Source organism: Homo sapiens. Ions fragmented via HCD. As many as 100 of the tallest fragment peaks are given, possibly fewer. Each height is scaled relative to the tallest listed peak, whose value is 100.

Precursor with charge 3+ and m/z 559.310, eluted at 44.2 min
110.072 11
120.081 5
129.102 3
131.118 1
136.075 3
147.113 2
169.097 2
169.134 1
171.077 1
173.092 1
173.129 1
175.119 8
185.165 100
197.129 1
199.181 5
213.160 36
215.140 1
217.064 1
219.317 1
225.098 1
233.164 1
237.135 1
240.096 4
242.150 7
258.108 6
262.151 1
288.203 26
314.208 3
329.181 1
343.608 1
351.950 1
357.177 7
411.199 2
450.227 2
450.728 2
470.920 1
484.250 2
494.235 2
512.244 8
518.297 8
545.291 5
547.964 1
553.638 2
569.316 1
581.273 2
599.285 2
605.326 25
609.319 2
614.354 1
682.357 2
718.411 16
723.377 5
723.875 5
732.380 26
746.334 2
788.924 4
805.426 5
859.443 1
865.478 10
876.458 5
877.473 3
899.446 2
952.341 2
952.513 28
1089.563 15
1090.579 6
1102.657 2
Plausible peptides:
1) VLTSSVHSFLSTELR, 90%
Theoretical neutral mass: 1674.8941 Da
Intensity explained: 75%
Bonds covered: 11 of 14
Taxon: Homo sapiens
What each peak is:
- a2, 185.165
- b2, 213.160
- y8, 952.513
- y13^2, 732.380
- y2, 288.203
- y5, 605.326
- y6, 718.411
- y9, 1089.563
- imm(H), 110.072
- y7, 865.478
- y4, 518.297
- y1, 175.119
- imm(F), 120.081
- y13-18^2 iso1, 723.875
- y13-18^2, 723.377
- y9^2, 545.291
- y14^2, 788.924
- b3, 314.208
- int(SSVH), 411.199
- int(LT), 215.140
- int(VH), 237.135
- int(HS), 225.098
- int(LT-18), 197.129